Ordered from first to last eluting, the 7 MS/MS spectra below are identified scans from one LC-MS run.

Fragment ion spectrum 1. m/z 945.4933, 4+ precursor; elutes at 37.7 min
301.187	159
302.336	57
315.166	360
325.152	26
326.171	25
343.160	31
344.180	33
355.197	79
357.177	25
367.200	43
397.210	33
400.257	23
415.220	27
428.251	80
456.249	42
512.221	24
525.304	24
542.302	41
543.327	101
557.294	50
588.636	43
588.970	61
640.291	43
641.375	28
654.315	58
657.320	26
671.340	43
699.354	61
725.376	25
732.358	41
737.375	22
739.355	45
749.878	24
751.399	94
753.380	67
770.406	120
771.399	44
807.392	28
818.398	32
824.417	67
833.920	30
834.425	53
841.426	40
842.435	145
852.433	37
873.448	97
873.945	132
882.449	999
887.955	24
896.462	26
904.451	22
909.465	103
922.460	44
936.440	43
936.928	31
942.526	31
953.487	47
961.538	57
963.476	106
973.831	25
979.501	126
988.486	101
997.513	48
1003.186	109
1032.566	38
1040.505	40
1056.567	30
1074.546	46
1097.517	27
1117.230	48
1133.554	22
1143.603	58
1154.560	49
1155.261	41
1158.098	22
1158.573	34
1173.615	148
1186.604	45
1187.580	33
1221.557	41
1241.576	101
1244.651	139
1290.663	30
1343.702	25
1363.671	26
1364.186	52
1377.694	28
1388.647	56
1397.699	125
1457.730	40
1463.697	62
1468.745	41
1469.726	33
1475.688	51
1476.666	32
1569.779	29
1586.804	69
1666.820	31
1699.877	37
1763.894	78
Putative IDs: {"TNVIENVAPLPEKGPELPDPPATPSENKPSDNKPGK isolated at M+2": "99%"}
Share of listed intensity explained: 61%
Measured neutral mass: 3777.944 Da (M+2 peak)
Assigned peaks: 301.19 (y3); 315.17 (b3); 325.15 (ENV-H2O internal); 326.17 (LPD internal); 343.16 (ENV internal); 355.20 (PEK internal); 357.18 (IEN internal); 367.20 (PPAT internal); 397.21 (GPEL internal); 400.26 (a4); 428.25 (b4); 543.33 (y5); 557.29 (b5); 588.64 (y17+++); 588.97 (y17+++ iso1); 654.32 (b6-NH3); 671.34 (b6); 699.35 (y13++); 749.88 (y14++); 753.38 (b7-NH3); 770.41 (b7); 824.42 (b8-NH3); 833.92 (y16++); 834.43 (y16++ iso1); 841.43 (b8); 842.44 (y8); 873.45 (y17-H2O++); 873.95 (y17-NH3++); 882.45 (y17++); 909.47 (y26+++); 953.49 (y9-NH3); 979.50 (y28+++); 988.49 (y19++); 1003.19 (y29+++); 1117.23 (y32+++); 1158.10 (y22++); 1186.60 (y23++); 1363.67 (y26++); 1397.70 (y13); 1468.75 (y28++); 1569.78 (y15); 1666.82 (y16); 1763.89 (y17)

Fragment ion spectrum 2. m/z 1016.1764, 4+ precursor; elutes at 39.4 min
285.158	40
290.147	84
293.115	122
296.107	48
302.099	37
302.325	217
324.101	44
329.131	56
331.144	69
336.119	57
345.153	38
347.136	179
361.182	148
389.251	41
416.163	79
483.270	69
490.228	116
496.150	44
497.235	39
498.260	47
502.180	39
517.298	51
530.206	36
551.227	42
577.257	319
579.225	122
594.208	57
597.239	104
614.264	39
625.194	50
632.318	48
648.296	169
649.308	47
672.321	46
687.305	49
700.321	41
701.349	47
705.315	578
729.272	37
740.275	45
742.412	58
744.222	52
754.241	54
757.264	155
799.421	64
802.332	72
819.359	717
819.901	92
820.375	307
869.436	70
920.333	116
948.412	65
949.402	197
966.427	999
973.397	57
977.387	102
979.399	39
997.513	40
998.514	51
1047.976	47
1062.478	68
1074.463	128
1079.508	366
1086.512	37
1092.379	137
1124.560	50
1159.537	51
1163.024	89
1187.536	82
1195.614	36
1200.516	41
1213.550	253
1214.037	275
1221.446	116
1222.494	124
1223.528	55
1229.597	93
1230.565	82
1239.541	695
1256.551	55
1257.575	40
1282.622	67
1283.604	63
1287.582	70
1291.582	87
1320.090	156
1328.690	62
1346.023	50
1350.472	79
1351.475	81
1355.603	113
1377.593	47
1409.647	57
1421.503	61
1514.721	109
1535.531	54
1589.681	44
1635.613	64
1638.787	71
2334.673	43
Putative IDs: {"C[+57.0215]VSSYC[+57.0215]YGDEEAGGVTTERPC[+57.0215]SGQGIC[+57.0215]IFNGASEADR isolated at M+2": "99%"}
Share of listed intensity explained: 65%
Measured neutral mass: 4060.676 Da (M+2 peak)
Assigned peaks: 290.15 (y2); 296.11 (YC[+57.0215]-CO internal); 302.10 (GDE internal); 324.10 (YC[+57.0215] internal); 329.13 (b3-H2O); 331.14 (GIC[+57.0215] internal); 336.12 (YGD internal); 347.14 (b3); 361.18 (y3); 416.16 (b4-H2O); 490.23 (y4); 496.15 (C[+57.0215]YGD internal); 530.21 (PC[+57.0215]SGQ internal); 577.26 (y5); 579.23 (b5-H2O); 597.24 (b5); 648.30 (y6); 687.31 (y7-H2O); 705.32 (y7); 729.27 (a6); 757.26 (b6); 802.33 (y8-NH3); 819.36 (y8); 920.33 (b7); 948.41 (y9-H2O); 949.40 (y9-NH3); 966.43 (y9); 1047.98 (y19++); 1062.48 (y10-NH3); 1079.51 (y10); 1092.38 (b9); 1163.02 (y21++); 1213.55 (y22++); 1222.49 (y11-NH3); 1239.54 (y11); 1291.58 (y24++); 1320.09 (y25++); 1346.02 (b25-NH3++); 1350.47 (b11); 1351.48 (b11 iso1); 1355.60 (y26++); 1409.65 (y13); 1421.50 (b12); 1535.53 (b14)

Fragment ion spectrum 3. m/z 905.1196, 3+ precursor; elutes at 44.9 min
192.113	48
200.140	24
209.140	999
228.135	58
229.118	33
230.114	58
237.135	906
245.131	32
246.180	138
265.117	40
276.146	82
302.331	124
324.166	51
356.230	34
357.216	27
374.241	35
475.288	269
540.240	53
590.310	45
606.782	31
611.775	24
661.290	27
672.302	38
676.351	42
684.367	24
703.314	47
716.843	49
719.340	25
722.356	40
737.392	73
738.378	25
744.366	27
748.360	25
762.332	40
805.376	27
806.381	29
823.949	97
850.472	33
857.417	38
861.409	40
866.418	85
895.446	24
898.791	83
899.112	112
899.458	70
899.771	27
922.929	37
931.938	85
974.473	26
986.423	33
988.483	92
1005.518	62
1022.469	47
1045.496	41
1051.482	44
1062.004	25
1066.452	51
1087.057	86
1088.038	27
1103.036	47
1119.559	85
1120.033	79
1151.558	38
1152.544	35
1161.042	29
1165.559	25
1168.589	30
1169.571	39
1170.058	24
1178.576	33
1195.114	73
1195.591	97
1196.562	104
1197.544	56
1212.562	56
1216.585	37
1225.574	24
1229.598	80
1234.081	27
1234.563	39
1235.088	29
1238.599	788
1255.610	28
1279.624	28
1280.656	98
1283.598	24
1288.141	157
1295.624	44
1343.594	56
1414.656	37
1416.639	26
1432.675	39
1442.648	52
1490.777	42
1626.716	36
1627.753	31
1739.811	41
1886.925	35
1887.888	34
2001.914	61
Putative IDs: {"HVSSEYTFDRPIPTTMIFDTQVK isolated at M+1": "99%"}
Share of listed intensity explained: 70%
Measured neutral mass: 2712.337 Da (M+1 peak)
Assigned peaks: 200.14 (QV-CO internal); 209.14 (a2); 228.14 (QV internal); 230.11 (TQ internal); 237.14 (b2); 245.13 (MI internal); 246.18 (y2); 265.12 (YT internal); 324.17 (b3); 356.23 (y3-H2O); 357.22 (y3-NH3); 374.24 (y3); 475.29 (y4); 540.24 (b5); 590.31 (y5); 611.78 (b10++); 703.31 (b6); 716.84 (b12++); 737.39 (y6); 823.95 (y14++); 850.47 (y7); 857.42 (b15-H2O++); 866.42 (b15++); 898.79 (precursor-H2O+++); 899.11 (precursor-NH3+++); 922.93 (b16-H2O++); 931.94 (b16++); 988.48 (b17++); 1005.52 (y17++); 1062.00 (b18++); 1066.45 (b9); 1087.06 (y18++); 1151.56 (y19++); 1161.04 (b20-H2O++); 1170.06 (b20++); 1195.11 (y20++); 1225.57 (b21-NH3++); 1229.60 (y21-H2O++); 1234.08 (b21++); 1238.60 (y21++); 1279.62 (y22-NH3++); 1280.66 (y11); 1283.60 (b22++); 1288.14 (y22++); 1414.66 (b12-H2O); 1432.68 (b12); 1490.78 (y13)

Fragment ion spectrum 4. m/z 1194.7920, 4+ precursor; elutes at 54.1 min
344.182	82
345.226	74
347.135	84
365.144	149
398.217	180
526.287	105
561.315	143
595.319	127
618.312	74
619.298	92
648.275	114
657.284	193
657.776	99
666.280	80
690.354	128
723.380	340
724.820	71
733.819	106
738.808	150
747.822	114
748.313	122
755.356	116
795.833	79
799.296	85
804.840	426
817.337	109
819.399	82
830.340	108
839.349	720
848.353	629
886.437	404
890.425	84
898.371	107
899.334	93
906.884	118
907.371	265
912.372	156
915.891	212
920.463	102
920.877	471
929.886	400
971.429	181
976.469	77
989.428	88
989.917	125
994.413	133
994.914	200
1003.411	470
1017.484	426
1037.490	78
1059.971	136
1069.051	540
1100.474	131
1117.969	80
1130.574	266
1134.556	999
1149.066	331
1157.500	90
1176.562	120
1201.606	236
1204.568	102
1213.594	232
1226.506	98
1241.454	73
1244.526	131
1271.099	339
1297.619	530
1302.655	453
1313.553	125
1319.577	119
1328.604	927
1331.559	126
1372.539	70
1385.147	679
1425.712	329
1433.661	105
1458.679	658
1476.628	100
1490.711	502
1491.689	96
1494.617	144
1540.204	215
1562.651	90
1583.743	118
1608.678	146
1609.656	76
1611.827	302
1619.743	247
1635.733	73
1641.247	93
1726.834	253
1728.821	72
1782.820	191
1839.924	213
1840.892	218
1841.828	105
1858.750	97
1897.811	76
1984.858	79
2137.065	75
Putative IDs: {"IFHGYHTDEGSSYNSYFIDDEC[+57.0215]PTVIDSVKYPFAEEWLSR isolated at M+2": "99%"}
Share of listed intensity explained: 67%
Measured neutral mass: 4775.139 Da (M+2 peak)
Assigned peaks: 347.14 (SYN-H2O internal); 365.14 (SYN internal); 398.22 (b3); 526.29 (PTVID internal); 561.32 (y4); 618.31 (b5); 657.28 (b12-H2O++); 666.28 (b12++); 690.35 (y5); 738.81 (b13-H2O++); 747.82 (b13++); 755.36 (b6); 795.83 (b14-H2O++); 804.84 (b14++); 819.40 (y6); 839.35 (b15-H2O++); 848.35 (b15++); 890.43 (y7); 912.37 (b23+++); 920.46 (y15++); 920.88 (b16-H2O++); 929.89 (b16++); 971.43 (b8); 994.41 (b17-H2O++); 994.91 (b17-NH3++); 1003.41 (b17++); 1037.49 (y8); 1059.97 (b18++); 1069.05 (y18++); 1100.47 (b9); 1134.56 (y9); 1149.07 (y19++); 1157.50 (b10); 1204.57 (y20-H2O++); 1213.59 (y20++); 1226.51 (b11-H2O); 1244.53 (b11); 1271.10 (y21++); 1297.62 (y10); 1313.55 (b12-H2O); 1328.60 (y22++); 1331.56 (b12); 1385.15 (y23++); 1425.71 (y11); 1458.68 (y24++); 1476.63 (b13-H2O); 1494.62 (b13); 1540.20 (y25++); 1583.74 (y26++); 1608.68 (b14); 1611.83 (y13); 1726.83 (y14); 1839.92 (y15); 1858.75 (b16); 2137.07 (y18)

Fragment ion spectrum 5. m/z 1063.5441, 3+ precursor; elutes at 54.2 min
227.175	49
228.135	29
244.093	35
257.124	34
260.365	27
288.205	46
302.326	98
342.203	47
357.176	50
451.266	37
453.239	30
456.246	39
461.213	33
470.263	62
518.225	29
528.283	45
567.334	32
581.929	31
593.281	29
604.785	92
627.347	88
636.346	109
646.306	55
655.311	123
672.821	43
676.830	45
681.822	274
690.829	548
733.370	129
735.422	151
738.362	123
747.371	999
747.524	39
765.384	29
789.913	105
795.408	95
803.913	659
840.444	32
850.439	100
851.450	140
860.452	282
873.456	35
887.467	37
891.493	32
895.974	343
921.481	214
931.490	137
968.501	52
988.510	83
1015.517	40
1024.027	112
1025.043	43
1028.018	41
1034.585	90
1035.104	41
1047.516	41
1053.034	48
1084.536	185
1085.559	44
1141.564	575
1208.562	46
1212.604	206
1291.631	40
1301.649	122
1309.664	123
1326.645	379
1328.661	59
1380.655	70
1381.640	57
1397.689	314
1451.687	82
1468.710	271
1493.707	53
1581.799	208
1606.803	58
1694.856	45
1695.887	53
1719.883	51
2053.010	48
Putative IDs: {"EREIVSHNNETALILAANAGYADVANYLR isolated at M+1": "99%"}
Share of listed intensity explained: 80%
Measured neutral mass: 3187.610 Da (M+1 peak)
Assigned peaks: 227.18 (LI internal); 244.09 (NE internal); 257.12 (AAN internal); 288.21 (y2); 342.20 (EIV internal); 357.18 (ADVA internal); 451.27 (y3); 528.28 (b4); 604.79 (b10++); 627.35 (b5); 636.35 (y5); 646.31 (b11-H2O++); 655.31 (b11++); 681.82 (b12-H2O++); 690.83 (b12++); 735.42 (y6); 738.36 (b13-H2O++); 747.37 (b13++); 795.41 (b14-NH3++); 803.91 (b14++); 850.44 (y7); 851.45 (b7); 860.45 (b15++); 887.47 (b16-NH3++); 895.97 (b16++); 921.48 (y8); 931.49 (b17++); 988.51 (b18++); 1015.52 (b19-NH3++); 1024.03 (b19++); 1084.54 (y9); 1141.56 (y10); 1208.56 (b10); 1212.60 (y11); 1326.65 (y12); 1380.66 (b12); 1397.69 (y13); 1451.69 (y14-NH3); 1468.71 (y14); 1581.80 (y15); 1606.80 (b14); 1694.86 (y16); 1719.88 (b15)

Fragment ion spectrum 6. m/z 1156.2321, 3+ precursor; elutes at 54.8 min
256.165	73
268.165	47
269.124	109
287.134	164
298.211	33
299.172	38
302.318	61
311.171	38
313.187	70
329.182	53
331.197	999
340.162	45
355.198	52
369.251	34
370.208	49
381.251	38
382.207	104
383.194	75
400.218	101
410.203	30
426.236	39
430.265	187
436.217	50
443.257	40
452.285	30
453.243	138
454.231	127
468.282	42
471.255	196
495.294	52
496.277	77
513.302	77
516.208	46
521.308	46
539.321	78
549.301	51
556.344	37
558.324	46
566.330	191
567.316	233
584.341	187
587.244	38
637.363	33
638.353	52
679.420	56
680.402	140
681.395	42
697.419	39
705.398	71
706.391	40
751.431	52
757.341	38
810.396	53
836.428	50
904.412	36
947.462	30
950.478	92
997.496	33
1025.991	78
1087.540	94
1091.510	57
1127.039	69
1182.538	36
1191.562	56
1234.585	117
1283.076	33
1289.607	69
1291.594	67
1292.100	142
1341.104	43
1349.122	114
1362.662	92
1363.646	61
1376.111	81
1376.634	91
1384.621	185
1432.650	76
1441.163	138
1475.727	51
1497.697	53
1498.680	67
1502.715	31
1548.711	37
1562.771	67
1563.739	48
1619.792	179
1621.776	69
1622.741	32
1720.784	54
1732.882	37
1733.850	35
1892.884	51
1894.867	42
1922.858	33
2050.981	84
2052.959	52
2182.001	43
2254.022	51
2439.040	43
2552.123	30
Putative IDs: {"AIANTLLADNSQAMGTC[+57.0215]IGSLQFHNMFQVPSK isolated at M+2": "99%"}
Share of listed intensity explained: 71%
Measured neutral mass: 3465.674 Da (M+2 peak)
Assigned peaks: 256.17 (b3); 269.12 (ANT-H2O internal); 287.13 (ANT internal); 298.21 (LLA internal); 299.17 (IAN internal); 311.17 (NTL-H2O internal); 313.19 (y3-H2O); 329.18 (NTL internal); 331.20 (y3); 370.21 (b4); 400.22 (IANT internal); 410.20 (y7-NH3++); 430.27 (y4); 443.26 (a5); 453.24 (b5-H2O); 454.23 (b5-NH3); 471.26 (b5); 556.34 (a6); 558.32 (y5); 566.33 (b6-H2O); 567.32 (b6-NH3); 584.34 (b6); 679.42 (b7-H2O); 680.40 (b7-NH3); 697.42 (b7); 705.40 (y6); 751.43 (b8-NH3); 810.40 (y14++); 836.43 (y7); 950.48 (y8); 997.50 (y17++); 1025.99 (y18++); 1087.54 (y9); 1091.51 (y19++); 1127.04 (y20++); 1182.54 (y21-NH3++); 1234.59 (y10); 1283.08 (y23-NH3++); 1291.59 (y23++); 1292.10 (y23++ iso1); 1349.12 (y24++); 1362.66 (y11); 1376.11 (y25-NH3++); 1384.62 (y25++); 1432.65 (y26-NH3++); 1441.16 (y26++); 1475.73 (y12); 1497.70 (y27++); 1562.77 (y13); 1619.79 (y14); 1732.88 (y15); 1892.88 (y16); 2050.98 (y18); 2182.00 (y19)

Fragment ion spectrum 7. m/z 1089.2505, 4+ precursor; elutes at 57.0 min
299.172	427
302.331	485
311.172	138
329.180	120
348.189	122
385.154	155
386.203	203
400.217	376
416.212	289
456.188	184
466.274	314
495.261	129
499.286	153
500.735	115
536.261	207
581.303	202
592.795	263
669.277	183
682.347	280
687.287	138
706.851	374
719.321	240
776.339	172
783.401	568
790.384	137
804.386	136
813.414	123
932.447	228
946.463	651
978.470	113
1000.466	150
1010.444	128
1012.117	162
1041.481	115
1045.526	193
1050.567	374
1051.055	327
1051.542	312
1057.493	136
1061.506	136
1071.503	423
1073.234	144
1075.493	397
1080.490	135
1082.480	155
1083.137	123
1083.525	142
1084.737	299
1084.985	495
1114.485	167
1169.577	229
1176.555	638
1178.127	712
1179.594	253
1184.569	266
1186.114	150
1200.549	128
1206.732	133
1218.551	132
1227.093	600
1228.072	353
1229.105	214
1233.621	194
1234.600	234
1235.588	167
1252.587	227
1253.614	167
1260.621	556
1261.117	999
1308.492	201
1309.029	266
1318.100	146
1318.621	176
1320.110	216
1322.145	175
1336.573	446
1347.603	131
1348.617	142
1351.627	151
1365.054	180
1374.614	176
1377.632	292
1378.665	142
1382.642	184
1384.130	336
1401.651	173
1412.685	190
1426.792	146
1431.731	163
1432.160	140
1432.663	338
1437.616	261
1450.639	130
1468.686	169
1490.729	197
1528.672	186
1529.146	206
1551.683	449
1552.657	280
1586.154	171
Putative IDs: {"NALSGKNDEAALIDLVIHC[+57.0215]SSEDWYNTC[+57.0215]TEYTTDYKR isolated at M+1": "98%"}
Share of listed intensity explained: 41%
Measured neutral mass: 4352.973 Da (M+1 peak)
Assigned peaks: 299.17 (b3); 329.18 (ALSG internal); 386.20 (b4); 466.27 (y3); 500.74 (b10++); 536.26 (b11++); 581.30 (y4); 592.80 (b12++); 682.35 (y5); 706.85 (b14++); 719.32 (y11++); 776.34 (y12++); 783.40 (y6); 946.46 (y7); 1000.47 (b10); 1057.49 (y8-H2O); 1071.50 (b11); 1075.49 (y8); 1084.74 (precursor-NH3++++); 1084.99 (precursor-NH3++++ iso1); 1169.58 (b22++); 1176.56 (y9); 1184.57 (b12); 1218.55 (b23-NH3++); 1227.09 (b23++); 1320.11 (b24++); 1336.57 (y10); 1365.05 (y21++); 1401.65 (b25++); 1412.69 (b14); 1437.62 (y11); 1528.67 (y24++); 1551.68 (y12)

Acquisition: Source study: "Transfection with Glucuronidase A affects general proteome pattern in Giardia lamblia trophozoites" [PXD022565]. The material is from Giardia duodenalis assemblage B. Experimental condition: strain: WBC6; material: trophozoites; genotype: wild type (untransfected); medium: modified TYI-S-33. The digestion used trypsin. The mass spectrometer used was Q Exactive HF, with HCD as the fragmentation method.